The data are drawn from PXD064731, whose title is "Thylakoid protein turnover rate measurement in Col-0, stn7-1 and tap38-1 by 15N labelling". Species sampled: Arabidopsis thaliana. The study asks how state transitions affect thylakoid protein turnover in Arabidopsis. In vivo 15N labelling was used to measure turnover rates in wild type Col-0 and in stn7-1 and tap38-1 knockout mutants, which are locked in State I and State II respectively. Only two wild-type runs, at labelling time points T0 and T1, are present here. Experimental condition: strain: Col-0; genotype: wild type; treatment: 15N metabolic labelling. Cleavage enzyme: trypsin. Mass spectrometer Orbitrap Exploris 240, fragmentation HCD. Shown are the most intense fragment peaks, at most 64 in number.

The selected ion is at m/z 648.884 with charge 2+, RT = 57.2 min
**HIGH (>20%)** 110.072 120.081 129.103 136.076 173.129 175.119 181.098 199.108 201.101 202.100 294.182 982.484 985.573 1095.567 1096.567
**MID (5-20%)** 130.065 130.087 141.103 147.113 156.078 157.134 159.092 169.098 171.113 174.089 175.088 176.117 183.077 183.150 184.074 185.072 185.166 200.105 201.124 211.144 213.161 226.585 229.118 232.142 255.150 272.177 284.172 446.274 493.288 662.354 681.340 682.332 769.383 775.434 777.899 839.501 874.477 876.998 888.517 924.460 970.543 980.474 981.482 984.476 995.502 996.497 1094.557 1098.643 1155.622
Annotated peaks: a2 = 171.113; y1 = 175.119; b2-H2O = 181.098; b2 = 199.108; b3-H2O = 294.182; y4 = 446.274; y9^2+ = 493.288; y6 = 662.354; y7 = 775.434; y8 = 888.517; y9 = 985.573
Possible peptides: {"PTLPLLTDSALR": "very strong"}
Modified residues: none; Calculated mass: 1295.7449 Da; Bonds covered: 7 of 11; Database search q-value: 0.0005; Measured neutral mass: 1295.753 Da; Peptide ends: one end was not made by the enzyme; Order not fixed by the main ion series: P1-T2, T7-D8, S9-L11